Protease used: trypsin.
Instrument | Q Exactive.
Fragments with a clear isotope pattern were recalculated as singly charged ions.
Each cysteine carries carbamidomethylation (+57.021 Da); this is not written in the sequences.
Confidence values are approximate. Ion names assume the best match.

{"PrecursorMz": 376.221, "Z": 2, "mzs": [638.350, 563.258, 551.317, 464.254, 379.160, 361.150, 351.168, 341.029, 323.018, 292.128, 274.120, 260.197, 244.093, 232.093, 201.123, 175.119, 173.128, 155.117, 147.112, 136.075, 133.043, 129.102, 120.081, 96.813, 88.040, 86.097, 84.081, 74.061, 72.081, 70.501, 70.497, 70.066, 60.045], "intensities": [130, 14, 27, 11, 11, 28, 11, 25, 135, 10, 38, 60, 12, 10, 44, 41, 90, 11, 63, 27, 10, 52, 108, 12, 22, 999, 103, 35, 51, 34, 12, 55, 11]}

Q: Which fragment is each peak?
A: 86.097 = imm(L/I), 638.350 = y(6), 120.081 = imm(F), 84.081 = imm(K-17), 173.128 = a(2), 147.112 = y(1), 260.197 = y(2), 129.102 = y(1)-18, 201.123 = b(2), 274.120 = int(GSF-18), 551.317 = y(5), 60.045 = imm(S), 379.160 = int(SGSF), 292.128 = int(GSF), 232.093 = int(SGS)

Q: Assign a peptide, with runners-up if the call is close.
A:
1. LSGSFLK | 0.85
2. anything else | 0.15

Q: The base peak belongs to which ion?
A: m/z 86.097 is assigned as imm(L/I), that is, the immonium ion of leucine or isoleucine.

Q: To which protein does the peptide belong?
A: Proenkephalin-B (PDYN, P01213), residues 98 to 104.

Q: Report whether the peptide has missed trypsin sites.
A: Zero.